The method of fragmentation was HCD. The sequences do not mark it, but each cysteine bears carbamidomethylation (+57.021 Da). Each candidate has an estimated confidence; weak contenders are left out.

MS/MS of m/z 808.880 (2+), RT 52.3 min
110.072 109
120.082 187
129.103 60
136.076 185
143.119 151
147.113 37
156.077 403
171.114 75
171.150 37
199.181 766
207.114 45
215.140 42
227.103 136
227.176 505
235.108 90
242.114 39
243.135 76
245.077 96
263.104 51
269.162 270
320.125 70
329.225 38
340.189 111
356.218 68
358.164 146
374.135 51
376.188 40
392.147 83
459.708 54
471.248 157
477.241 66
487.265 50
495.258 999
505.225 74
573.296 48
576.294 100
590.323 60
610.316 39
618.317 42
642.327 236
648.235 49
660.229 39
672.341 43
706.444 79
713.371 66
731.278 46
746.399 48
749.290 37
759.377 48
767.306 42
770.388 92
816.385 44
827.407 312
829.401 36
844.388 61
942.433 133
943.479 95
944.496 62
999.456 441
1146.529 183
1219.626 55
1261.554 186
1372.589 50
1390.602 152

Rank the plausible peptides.
LLEDFGDGGAFPEIH (confidence 0.90)

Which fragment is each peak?
495.258	y4
199.181	a2
227.176	b2
999.456	y10
156.077	y1
827.407	y8
269.162	y2
642.327	y5
120.082	imm. F
1261.554	y12
1146.529	y11
471.248	b4
1390.602	y13
358.164	internal LED
227.103	internal PE
942.433	y9
340.189	internal PEI
110.072	imm. H
245.077	internal ED
770.388	y7
235.108	internal DF-CO
392.147	internal EDF
243.135	internal LE
320.125	internal DFG
356.218	b3
713.371	y6
590.323	a5
263.104	internal DF
374.135	internal EDF-H2O
1372.589	y13-H2O
215.140	internal LE-CO
618.317	b5

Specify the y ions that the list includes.
y1, y2, y4, y5, y6, y7, y8, y9, y10, y11, y12 and y13.